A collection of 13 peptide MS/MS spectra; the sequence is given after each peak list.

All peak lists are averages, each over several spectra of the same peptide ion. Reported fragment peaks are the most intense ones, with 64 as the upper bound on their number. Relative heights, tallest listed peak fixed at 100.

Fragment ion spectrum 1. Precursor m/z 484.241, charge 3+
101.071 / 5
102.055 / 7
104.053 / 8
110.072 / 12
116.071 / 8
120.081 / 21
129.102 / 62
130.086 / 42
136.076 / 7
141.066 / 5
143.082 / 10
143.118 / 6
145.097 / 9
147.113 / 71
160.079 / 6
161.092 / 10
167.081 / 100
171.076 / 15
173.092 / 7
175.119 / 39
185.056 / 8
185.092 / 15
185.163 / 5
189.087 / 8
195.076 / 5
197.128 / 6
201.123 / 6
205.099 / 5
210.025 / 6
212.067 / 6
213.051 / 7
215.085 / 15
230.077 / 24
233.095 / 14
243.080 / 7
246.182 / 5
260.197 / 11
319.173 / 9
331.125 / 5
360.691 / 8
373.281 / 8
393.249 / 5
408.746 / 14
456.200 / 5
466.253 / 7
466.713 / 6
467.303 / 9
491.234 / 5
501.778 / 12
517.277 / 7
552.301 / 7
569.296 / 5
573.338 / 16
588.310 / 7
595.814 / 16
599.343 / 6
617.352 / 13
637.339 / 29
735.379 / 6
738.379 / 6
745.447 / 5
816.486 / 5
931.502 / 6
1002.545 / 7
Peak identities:
m/z 147.113: y1
m/z 260.197: y2
m/z 373.281: y3
m/z 617.352: y5
m/z 745.447: y6
m/z 816.486: y7
m/z 408.746: y7++
m/z 931.502: y8
m/z 466.253: y8++
m/z 1002.545: y9
m/z 501.778: y9++
m/z 552.301: y10++
m/z 595.814: y11++
m/z 129.102: y1-H2O
m/z 130.086: y1-NH3
m/z 599.343: y5-H2O
m/z 243.080: b2-H2O
m/z 102.055: a1
m/z 233.095: a2
m/z 104.053: Imm-M
Proposed peptides:
  EMSTADAKEDLIK, secure

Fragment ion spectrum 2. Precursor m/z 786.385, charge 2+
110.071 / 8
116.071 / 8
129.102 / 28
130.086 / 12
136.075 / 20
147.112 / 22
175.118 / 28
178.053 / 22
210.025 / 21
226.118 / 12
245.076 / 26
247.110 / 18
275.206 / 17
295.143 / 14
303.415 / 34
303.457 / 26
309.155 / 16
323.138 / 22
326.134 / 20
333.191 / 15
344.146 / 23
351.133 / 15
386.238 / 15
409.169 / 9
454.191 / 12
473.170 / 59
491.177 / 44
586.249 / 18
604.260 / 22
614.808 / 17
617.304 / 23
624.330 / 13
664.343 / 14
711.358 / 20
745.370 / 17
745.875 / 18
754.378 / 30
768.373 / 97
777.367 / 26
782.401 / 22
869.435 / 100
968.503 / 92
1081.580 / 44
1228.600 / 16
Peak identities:
m/z 147.112: y1
m/z 275.206: y2
m/z 624.330: y5
m/z 711.358: y6
m/z 782.401: y7
m/z 869.435: y8
m/z 968.503: y9
m/z 1081.580: y10
m/z 1228.600: y11
m/z 614.808: y11++
m/z 664.343: y12++
m/z 245.076: b2
m/z 344.146: b3
m/z 491.177: b4
m/z 604.260: b5
m/z 129.102: y1-H2O
m/z 130.086: y1-NH3
m/z 386.238: y3-H2O
m/z 326.134: b3-H2O
m/z 473.170: b4-H2O
m/z 586.249: b5-H2O
m/z 754.378: precursor-CH4SO++
m/z 777.367: precursor-H2O++
m/z 247.110: internal-VM[Oxidation]
m/z 136.075: Imm-Y
Proposed peptides:
  EDVM[Oxidation]IVSASGYEKK, secure

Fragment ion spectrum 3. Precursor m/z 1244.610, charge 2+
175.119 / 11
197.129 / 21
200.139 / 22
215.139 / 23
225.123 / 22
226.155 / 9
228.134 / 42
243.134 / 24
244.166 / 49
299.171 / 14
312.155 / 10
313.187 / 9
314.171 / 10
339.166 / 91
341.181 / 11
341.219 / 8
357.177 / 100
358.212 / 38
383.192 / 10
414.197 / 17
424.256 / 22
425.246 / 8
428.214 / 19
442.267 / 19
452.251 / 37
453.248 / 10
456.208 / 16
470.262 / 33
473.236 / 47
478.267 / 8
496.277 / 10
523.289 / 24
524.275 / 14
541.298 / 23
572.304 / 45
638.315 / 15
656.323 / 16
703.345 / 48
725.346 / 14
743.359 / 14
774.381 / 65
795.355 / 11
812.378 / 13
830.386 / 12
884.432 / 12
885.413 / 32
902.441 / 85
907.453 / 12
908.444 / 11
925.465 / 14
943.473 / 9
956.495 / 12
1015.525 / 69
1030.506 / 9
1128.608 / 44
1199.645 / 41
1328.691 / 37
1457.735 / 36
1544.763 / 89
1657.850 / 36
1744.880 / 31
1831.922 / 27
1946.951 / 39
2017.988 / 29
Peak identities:
m/z 244.166: y2
m/z 358.212: y3
m/z 473.236: y4
m/z 572.304: y5
m/z 703.345: y6
m/z 774.381: y7
m/z 902.441: y8
m/z 1015.525: y9
m/z 1128.608: y10
m/z 1199.645: y11
m/z 1328.691: y12
m/z 1457.735: y13
m/z 1544.763: y14
m/z 1657.850: y15
m/z 1744.880: y16
m/z 1831.922: y17
m/z 1946.951: y18
m/z 2017.988: y19
m/z 243.134: b2
m/z 226.155: y2-H2O
m/z 341.181: y3-NH3
m/z 456.208: y4-NH3
m/z 884.432: y8-H2O
m/z 885.413: y8-NH3
m/z 907.453: y17-H2O++
m/z 225.123: b2-H2O
m/z 524.275: b5-H2O
m/z 215.139: a2
m/z 313.187: internal-IQA
m/z 314.171: internal-EAL
Proposed peptides:
  ELN[Deamidated]LADSSLSEEALIQAMVDNPK, secure

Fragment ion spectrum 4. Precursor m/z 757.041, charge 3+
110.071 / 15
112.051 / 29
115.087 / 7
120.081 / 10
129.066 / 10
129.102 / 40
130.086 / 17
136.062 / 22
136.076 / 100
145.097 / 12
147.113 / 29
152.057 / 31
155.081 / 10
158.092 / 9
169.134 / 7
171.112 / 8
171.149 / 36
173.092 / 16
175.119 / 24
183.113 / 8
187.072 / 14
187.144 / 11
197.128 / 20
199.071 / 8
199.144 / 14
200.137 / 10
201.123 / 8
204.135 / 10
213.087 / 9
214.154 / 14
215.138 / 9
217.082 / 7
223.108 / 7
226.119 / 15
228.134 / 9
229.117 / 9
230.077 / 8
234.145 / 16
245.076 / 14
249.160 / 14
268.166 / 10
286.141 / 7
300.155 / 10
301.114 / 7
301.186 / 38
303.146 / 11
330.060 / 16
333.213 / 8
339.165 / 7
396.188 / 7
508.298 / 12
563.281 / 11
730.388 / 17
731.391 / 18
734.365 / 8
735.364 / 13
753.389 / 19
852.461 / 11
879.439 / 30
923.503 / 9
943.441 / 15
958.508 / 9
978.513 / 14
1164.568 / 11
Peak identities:
m/z 175.119: y1
m/z 753.389: y6
m/z 852.461: y7
m/z 923.503: y8
m/z 245.076: b2
m/z 158.092: y1-NH3
m/z 217.082: a2
m/z 136.076: Imm-Y
Proposed peptides:
  EDYLN[Deamidated]KPQTQQAVSYLQSR, probable

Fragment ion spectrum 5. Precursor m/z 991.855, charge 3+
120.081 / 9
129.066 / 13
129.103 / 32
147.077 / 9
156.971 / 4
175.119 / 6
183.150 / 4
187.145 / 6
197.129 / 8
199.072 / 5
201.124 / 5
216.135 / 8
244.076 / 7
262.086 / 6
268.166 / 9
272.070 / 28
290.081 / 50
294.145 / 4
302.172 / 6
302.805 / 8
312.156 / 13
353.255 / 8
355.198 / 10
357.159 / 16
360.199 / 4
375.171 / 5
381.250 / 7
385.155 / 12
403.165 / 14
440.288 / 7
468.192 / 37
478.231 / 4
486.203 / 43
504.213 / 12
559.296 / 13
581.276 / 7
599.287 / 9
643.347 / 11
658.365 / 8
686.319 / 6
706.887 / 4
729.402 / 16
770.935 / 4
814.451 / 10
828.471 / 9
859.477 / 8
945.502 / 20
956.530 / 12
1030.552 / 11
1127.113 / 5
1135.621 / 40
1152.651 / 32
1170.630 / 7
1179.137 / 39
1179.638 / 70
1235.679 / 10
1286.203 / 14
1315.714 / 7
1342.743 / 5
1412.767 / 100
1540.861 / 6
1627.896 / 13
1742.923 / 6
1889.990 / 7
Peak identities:
m/z 175.119: y1
m/z 360.199: y3
m/z 559.296: y5
m/z 658.365: y6
m/z 729.402: y7
m/z 828.471: y8
m/z 956.530: y9
m/z 1152.651: y11
m/z 1315.714: y12
m/z 1412.767: y13
m/z 706.887: y13++
m/z 1540.861: y14
m/z 770.935: y14++
m/z 1627.896: y15
m/z 814.451: y15++
m/z 1742.923: y16
m/z 1889.990: y17
m/z 945.502: y17++
m/z 1030.552: y19++
m/z 1135.621: y21++
m/z 1179.137: y22++
m/z 1235.679: y23++
m/z 1286.203: y24++
m/z 1342.743: y25++
m/z 290.081: b2
m/z 403.165: b3
m/z 504.213: b4
m/z 1127.113: y21-NH3++
m/z 1170.630: y22-NH3++
m/z 272.070: b2-H2O
m/z 385.155: b3-H2O
m/z 486.203: b4-H2O
m/z 599.287: b5-H2O
m/z 686.319: b6-H2O
m/z 262.086: a2
m/z 375.171: a3
m/z 197.129: internal-PV
m/z 201.124: internal-IS
m/z 216.135: internal-SK
m/z 268.166: internal-PLG
m/z 302.172: internal-TIS
m/z 355.198: internal-SPLG
m/z 381.250: internal-PLGI
m/z 478.231: internal-FDSK
m/z 643.347: internal-PLGIFD
m/z 120.081: Imm-F
m/z 1179.638: y22++ M+1
Proposed peptides:
  EC[Carbamidomethyl]ITISPLGIFDSKPYPVQVAVAQANR, secure

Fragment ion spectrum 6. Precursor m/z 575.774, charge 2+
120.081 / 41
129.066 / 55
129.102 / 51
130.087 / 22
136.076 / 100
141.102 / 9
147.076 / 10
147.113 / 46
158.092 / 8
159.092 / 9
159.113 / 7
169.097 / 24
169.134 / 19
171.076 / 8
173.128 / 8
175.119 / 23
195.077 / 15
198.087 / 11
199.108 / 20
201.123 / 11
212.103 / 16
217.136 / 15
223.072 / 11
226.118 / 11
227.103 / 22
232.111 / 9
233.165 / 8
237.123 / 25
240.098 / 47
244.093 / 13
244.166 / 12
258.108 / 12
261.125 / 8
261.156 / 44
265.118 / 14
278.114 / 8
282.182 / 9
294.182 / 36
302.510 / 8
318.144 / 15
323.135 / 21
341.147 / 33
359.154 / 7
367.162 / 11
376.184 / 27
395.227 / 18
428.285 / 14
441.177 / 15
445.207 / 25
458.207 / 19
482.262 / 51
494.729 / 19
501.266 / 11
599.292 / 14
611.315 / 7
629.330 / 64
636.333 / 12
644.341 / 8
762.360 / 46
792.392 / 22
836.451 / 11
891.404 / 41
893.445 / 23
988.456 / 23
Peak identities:
m/z 147.113: y1
m/z 294.182: y2
m/z 395.227: y3
m/z 482.262: y4
m/z 629.330: y5
m/z 792.392: y6
m/z 893.445: y7
m/z 258.108: b2
m/z 359.154: b3
m/z 129.102: y1-H2O
m/z 130.087: y1-NH3
m/z 611.315: y5-H2O
m/z 240.098: b2-H2O
m/z 341.147: b3-H2O
m/z 120.081: Imm-F
m/z 136.076: Imm-Y
Proposed peptides:
  EQTYFSTFK, secure

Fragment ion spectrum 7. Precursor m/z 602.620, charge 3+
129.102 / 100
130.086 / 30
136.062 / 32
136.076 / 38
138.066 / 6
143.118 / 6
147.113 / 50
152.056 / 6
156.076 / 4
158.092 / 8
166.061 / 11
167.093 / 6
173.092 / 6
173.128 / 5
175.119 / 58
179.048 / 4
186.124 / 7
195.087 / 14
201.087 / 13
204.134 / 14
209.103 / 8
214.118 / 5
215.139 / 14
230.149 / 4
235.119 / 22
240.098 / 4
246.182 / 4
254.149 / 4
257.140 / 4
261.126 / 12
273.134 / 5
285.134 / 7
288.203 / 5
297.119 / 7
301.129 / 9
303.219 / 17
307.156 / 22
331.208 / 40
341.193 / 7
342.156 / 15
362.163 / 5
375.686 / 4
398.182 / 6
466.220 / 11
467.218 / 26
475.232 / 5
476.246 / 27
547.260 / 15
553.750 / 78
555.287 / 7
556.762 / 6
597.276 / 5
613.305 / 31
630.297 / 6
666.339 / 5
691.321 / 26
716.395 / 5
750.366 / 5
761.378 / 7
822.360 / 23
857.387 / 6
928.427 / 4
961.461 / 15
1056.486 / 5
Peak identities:
m/z 175.119: y1
m/z 476.246: y4
m/z 613.305: y5
m/z 307.156: y5++
m/z 750.366: y6
m/z 375.686: y6++
m/z 475.232: y9++
m/z 556.762: y10++
m/z 630.297: y11++
m/z 240.098: b2
m/z 297.119: b3
m/z 547.260: b5
m/z 857.387: b7
m/z 928.427: b8
m/z 1056.486: b10
m/z 597.276: b11++
m/z 158.092: y1-NH3
m/z 466.220: y9-H2O++
m/z 136.076: Imm-Y
Proposed peptides:
  E[Glu->pyro-Glu]QGLHFYAAGHHATER, secure

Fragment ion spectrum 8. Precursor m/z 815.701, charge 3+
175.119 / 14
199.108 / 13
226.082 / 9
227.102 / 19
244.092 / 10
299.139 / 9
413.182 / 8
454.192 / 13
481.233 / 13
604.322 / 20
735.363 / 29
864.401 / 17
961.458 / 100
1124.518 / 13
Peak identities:
m/z 175.119: y1
m/z 604.322: y5
m/z 735.363: y6
m/z 864.401: y7
m/z 961.458: y8
m/z 481.233: y8++
m/z 1124.518: y9
m/z 244.092: b2
m/z 226.082: b2-H2O
m/z 454.192: b4-H2O
m/z 199.108: internal-PE-CO
m/z 227.102: internal-PE
Proposed peptides:
  ENIDFVYYGGYYPEMGQMLR, probable

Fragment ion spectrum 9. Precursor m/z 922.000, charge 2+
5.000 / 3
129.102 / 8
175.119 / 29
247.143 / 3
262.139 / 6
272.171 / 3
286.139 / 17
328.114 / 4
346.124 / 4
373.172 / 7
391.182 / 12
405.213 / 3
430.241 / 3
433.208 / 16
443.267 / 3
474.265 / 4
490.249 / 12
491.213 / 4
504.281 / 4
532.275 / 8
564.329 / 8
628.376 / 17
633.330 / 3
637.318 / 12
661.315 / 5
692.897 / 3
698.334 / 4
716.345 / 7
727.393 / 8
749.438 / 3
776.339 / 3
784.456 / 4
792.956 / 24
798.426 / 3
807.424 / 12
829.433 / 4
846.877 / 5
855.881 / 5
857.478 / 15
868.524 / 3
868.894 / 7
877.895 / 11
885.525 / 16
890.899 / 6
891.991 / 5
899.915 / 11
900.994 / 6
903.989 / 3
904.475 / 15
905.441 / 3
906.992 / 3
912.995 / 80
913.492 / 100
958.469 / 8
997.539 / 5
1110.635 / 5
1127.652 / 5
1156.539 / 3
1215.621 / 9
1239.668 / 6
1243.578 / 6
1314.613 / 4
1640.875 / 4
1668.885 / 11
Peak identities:
m/z 175.119: y1
m/z 628.376: y6
m/z 885.525: y8
m/z 443.267: y8++
m/z 1127.652: y10
m/z 564.329: y10++
m/z 692.897: y12++
m/z 749.438: y13++
m/z 792.956: y14++
m/z 857.478: y15++
m/z 346.124: b3
m/z 716.345: b6
m/z 829.433: b7
m/z 958.469: b8
m/z 1215.621: b10
m/z 1668.885: b15
m/z 997.539: y9-NH3
m/z 1239.668: y11-NH3
m/z 328.114: b3-H2O
m/z 698.334: b6-H2O
m/z 1640.875: a15
m/z 912.995: precursor-H2O++
m/z 913.492: precursor-NH3++
Proposed peptides:
  EESLKEIETRPGSIVR, secure

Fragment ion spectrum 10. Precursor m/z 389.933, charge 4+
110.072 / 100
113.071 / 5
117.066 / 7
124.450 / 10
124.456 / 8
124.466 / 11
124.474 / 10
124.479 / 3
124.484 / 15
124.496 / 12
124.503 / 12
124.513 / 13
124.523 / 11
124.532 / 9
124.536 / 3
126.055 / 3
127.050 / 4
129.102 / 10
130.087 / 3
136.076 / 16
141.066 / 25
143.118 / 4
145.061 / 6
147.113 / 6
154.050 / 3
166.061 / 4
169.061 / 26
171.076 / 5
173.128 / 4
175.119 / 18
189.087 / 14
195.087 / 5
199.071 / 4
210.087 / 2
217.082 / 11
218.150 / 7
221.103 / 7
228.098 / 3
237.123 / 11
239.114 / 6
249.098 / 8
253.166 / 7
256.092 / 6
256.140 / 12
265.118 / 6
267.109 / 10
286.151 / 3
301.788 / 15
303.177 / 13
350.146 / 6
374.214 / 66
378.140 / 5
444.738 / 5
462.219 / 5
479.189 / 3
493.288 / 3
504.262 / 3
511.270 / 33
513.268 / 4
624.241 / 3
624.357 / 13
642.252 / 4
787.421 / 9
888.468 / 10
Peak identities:
m/z 175.119: y1
m/z 303.177: y2
m/z 374.214: y3
m/z 511.270: y4
m/z 256.140: y4++
m/z 624.357: y5
m/z 787.421: y6
m/z 888.468: y7
m/z 444.738: y7++
m/z 513.268: y8++
m/z 286.151: y2-NH3
m/z 504.262: y8-H2O++
m/z 169.061: b2-H2O
m/z 256.092: b3-H2O
m/z 117.066: internal-GS-CO
m/z 127.050: internal-GS-H2O
m/z 145.061: internal-GS
m/z 189.087: internal-SE-CO
m/z 199.071: internal-SE-H2O
m/z 217.082: internal-SE
m/z 221.103: internal-HT-H2O
m/z 237.123: internal-TY-CO
m/z 239.114: internal-HT
m/z 249.098: internal-EH-H2O
m/z 265.118: internal-TY
m/z 267.109: internal-EH
m/z 110.072: Imm-H
m/z 136.076: Imm-Y
Proposed peptides:
  EGSEEHTYLHAQR, secure

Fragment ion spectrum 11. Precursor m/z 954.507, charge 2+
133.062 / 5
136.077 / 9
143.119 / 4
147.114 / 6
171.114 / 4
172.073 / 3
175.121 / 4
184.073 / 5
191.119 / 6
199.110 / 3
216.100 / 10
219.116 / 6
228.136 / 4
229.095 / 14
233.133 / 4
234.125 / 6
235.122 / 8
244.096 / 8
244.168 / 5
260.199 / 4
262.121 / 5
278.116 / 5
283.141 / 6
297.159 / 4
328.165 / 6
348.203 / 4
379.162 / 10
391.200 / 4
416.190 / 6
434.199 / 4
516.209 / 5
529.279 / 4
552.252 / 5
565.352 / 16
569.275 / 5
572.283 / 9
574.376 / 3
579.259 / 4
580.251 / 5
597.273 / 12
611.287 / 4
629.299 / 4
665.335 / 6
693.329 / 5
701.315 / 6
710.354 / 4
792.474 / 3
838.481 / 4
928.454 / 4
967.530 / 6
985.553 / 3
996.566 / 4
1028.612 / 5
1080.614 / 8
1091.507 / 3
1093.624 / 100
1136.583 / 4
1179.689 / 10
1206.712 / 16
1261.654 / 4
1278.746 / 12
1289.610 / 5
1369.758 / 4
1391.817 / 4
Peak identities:
m/z 147.114: y1
m/z 260.199: y2
m/z 838.481: y7
m/z 967.530: y8
m/z 1080.614: y9
m/z 1179.689: y10
m/z 1278.746: y11
m/z 1391.817: y12
m/z 244.096: b2
m/z 216.100: a2
Proposed peptides:
  DQGN[Deamidated]TIVVIEHNLDVIK, secure

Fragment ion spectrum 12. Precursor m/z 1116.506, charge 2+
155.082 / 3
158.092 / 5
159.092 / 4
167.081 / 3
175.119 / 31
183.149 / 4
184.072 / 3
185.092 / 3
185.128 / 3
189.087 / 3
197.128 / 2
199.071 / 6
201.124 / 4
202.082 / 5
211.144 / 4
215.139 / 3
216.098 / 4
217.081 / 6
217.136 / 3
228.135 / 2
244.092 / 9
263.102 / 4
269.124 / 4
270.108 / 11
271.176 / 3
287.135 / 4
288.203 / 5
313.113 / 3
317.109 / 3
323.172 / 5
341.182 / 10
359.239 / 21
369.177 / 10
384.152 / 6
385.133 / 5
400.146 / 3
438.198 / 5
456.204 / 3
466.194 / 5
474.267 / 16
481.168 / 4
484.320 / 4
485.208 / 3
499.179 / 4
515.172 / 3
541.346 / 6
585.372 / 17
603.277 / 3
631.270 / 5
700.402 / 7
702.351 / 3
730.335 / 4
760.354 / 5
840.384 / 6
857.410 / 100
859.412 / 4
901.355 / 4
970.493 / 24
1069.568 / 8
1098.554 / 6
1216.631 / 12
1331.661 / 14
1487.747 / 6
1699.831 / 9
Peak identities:
m/z 175.119: y1
m/z 288.203: y2
m/z 359.239: y3
m/z 474.267: y4
m/z 760.354: y7
m/z 857.410: y8
m/z 970.493: y9
m/z 1069.568: y10
m/z 1216.631: y11
m/z 1331.661: y12
m/z 1487.747: y14
m/z 1699.831: y16
m/z 217.081: b2
m/z 901.355: b9
m/z 158.092: y1-NH3
m/z 271.176: y2-NH3
m/z 840.384: y8-NH3
m/z 199.071: b2-H2O
m/z 313.113: b3-H2O
m/z 400.146: b4-H2O
m/z 515.172: b5-H2O
m/z 189.087: a2
m/z 155.082: internal-PG
m/z 183.149: internal-IP-CO
m/z 184.072: internal-NS-H2O
m/z 185.128: internal-AI
m/z 202.082: internal-NS
m/z 211.144: internal-IP
m/z 216.098: internal-TN
m/z 263.102: internal-DF
m/z 269.124: internal-PGN
m/z 270.108: internal-PDG
m/z 317.109: internal-NSD
m/z 369.177: internal-PDGV
m/z 384.152: internal-PGND
m/z 385.133: internal-DPDG
m/z 499.179: internal-PGNDD
m/z 631.270: internal-PDGVDF
Proposed peptides:
  DTNSDPDGVDFVIPGNDDAIR, secure

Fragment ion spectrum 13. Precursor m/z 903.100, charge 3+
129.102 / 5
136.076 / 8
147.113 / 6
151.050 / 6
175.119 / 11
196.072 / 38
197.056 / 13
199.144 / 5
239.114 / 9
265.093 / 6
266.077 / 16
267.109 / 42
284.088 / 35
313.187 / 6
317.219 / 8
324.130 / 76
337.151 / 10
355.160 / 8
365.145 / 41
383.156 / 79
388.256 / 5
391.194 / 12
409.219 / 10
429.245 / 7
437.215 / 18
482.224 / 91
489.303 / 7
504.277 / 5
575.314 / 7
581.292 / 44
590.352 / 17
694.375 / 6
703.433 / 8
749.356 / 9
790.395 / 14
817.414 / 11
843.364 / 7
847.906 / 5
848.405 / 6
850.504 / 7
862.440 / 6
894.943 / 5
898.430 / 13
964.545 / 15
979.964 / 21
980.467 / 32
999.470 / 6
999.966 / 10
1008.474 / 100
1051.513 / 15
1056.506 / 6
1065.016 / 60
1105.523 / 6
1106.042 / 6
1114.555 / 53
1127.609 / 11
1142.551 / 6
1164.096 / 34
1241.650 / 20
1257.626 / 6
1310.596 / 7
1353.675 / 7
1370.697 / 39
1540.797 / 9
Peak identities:
m/z 147.113: y1
m/z 317.219: y3
m/z 388.256: y4
m/z 489.303: y5
m/z 590.352: y6
m/z 703.433: y7
m/z 850.504: y8
m/z 964.545: y9
m/z 1127.609: y10
m/z 1241.650: y11
m/z 1370.697: y12
m/z 1540.797: y14
m/z 129.102: y1-H2O
m/z 1353.675: y12-NH3
m/z 136.076: Imm-Y
Proposed peptides:
  DNTSEYSKNGAGIENYNFITTAGLK, probable

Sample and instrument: The sample material stems from Escherichia coli. How were the ions fragmented? By HCD.